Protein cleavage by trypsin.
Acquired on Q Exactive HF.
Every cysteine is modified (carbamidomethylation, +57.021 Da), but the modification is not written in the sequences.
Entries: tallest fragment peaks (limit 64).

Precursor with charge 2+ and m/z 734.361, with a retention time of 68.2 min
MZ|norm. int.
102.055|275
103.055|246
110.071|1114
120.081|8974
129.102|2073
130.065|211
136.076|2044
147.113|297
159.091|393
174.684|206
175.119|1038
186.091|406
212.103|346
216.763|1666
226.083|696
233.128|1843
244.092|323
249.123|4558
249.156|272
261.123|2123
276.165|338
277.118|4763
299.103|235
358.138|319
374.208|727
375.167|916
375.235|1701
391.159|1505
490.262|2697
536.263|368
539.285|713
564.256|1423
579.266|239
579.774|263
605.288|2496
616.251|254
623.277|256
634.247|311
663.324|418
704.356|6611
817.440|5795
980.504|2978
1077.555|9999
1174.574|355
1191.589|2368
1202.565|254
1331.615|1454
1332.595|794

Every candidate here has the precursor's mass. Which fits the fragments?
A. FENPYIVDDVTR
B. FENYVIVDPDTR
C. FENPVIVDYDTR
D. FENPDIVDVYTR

A, sequence FENPYIVDDVTR.

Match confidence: confident
Fragment ions: 175.119 -> y1 +R, 276.165 -> y2 +T, 375.235 -> y3 +V, 490.262 -> y4 +D, 605.288 -> y5 +D, 704.356 -> y6 +V, 817.440 -> y7 +I, 980.504 -> y8 +Y, 1077.555 -> y9 +P, 539.285 -> y9^2, 1191.589 -> y10 +N, 277.118 -> b2 +FE, 391.159 -> b3 +N, 1174.574 -> y10-17, 634.247 -> b5-17, 249.123 -> a2, 212.103 -> int(NP), 226.083 -> int(EN-18), 233.128 -> int(PY-28), 244.092 -> int(EN), 261.123 -> int(PY), 374.208 -> int(PYI), 375.167 -> int(NPY), 102.055 -> immonium E, 120.081 -> immonium F, 136.076 -> immonium Y